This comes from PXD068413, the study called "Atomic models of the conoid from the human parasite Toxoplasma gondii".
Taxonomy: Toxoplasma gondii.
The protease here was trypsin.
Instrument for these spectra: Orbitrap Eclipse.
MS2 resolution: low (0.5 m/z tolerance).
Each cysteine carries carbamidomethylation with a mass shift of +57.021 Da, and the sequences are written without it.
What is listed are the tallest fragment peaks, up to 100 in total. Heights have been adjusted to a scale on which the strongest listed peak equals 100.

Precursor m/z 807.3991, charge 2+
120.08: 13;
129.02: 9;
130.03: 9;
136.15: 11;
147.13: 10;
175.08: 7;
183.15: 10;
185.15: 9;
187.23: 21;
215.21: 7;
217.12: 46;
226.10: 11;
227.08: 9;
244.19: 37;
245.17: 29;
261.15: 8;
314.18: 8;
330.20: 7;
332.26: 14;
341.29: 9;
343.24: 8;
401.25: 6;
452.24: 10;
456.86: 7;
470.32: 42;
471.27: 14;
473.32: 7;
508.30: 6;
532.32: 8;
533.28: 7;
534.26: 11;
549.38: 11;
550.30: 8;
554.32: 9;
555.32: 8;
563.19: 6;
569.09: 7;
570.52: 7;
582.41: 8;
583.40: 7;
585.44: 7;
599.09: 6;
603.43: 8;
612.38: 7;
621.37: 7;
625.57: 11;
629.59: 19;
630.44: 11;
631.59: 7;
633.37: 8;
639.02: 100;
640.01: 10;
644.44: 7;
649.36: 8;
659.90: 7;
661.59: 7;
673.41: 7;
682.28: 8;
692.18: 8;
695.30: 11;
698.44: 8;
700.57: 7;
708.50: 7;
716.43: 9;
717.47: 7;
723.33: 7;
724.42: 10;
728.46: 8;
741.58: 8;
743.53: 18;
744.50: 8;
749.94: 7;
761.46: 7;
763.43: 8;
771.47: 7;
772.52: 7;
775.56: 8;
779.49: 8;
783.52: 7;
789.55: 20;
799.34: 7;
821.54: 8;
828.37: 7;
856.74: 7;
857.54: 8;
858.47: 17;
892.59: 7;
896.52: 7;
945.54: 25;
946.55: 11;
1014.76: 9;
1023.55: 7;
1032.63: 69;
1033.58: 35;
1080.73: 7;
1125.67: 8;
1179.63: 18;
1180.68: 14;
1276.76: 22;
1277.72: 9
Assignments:
immonium F 120.08
y1 147.13
y2 244.19
y4 470.32
y4 M+1 471.27
y8^2 473.32
b5 582.41
y5 583.40
y11^2 639.02
a7 728.46
y6 743.53
y6 M+1 744.50
y7 858.47
y8 945.54
y8 M+1 946.55
y9 1032.63
y9 M+1 1033.58
y10 1179.63
y10 M+1 1180.68
y11 1276.76
y11 M+1 1277.72
Interpretation: [Gln->pyro-Glu]-QLLPFSSDCLPEPK 99%
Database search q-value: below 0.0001
Protein: Transmembrane protein (TGME49_311230, A0A125YPQ0)
Position in protein: 3601-3614
Species: Toxoplasma gondii